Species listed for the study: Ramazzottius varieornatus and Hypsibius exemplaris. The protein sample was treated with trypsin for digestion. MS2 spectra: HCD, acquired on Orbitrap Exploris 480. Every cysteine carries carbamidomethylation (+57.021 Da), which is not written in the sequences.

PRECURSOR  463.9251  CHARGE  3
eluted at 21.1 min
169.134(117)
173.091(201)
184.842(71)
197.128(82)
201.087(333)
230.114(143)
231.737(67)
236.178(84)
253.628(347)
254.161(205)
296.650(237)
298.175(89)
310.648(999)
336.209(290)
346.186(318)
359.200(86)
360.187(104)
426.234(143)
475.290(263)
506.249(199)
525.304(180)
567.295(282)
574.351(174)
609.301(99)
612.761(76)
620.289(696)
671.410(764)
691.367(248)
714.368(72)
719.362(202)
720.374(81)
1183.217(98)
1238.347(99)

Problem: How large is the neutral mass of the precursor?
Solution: Result 1388.753 Da; calc: (m/z − 1.00728) × 3.

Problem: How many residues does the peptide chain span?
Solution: Residues: 12.

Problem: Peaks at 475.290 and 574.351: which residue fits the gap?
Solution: Between the peaks lies a gap of 99.061, matching valine (V), for which the residue mass is 99.068.

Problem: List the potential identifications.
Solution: RPHDNVPVTQVK
Reliability: 99%

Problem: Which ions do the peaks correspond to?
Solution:
- y4, 475.290
- y5, 574.351
- y6, 671.410
- y6^2, 336.209
- b2, 254.161
- b4, 506.249
- b4^2, 253.628
- b5, 620.289
- b5^2, 310.648
- b6, 719.362
- b6^2, 360.187
- a6, 691.367
- int VP-CO, 169.134
- int VP, 197.128
- int TQ, 230.114
- int PVT, 298.175
- int PVTQ, 426.234
- int PVTQV, 525.304